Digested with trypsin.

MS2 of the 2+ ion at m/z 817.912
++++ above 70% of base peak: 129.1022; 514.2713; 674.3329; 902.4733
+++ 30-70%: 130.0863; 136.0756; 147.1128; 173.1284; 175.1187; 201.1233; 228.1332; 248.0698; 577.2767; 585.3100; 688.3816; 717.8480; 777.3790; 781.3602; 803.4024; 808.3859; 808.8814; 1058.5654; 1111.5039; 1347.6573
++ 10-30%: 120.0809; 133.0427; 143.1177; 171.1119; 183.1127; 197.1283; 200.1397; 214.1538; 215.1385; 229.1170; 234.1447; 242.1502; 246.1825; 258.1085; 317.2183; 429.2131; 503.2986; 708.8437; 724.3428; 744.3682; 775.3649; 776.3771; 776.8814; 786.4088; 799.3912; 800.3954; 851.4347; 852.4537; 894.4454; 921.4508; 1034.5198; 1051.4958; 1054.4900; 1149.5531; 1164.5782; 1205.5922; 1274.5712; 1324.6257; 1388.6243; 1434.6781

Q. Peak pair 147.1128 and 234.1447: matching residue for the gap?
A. Measured gap 87.0319 versus residue mass 87.0320: a match to serine (S).

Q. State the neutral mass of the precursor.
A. Result 1633.809 Da; calc: (m/z − 1.00728) × 2.

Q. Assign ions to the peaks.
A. y(1) +K 147.11, y(2) +S 234.14, y(8) 921.45, y(9) +I 1034.52, y(10) +D 1149.55, y(12) +PT 1347.66, y(12)(2+) 674.33, y(13) +S 1434.68, y(13)(2+) 717.85, b(2) +SL 201.12, y(1)-H2O 129.10, y(1)-NH3 130.09, y(13)-H2O(2+) 708.84, b(2)-H2O 183.11, a(2) 173.13

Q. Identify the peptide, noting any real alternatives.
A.
* SLSPTDIEDLSKDSK (confident)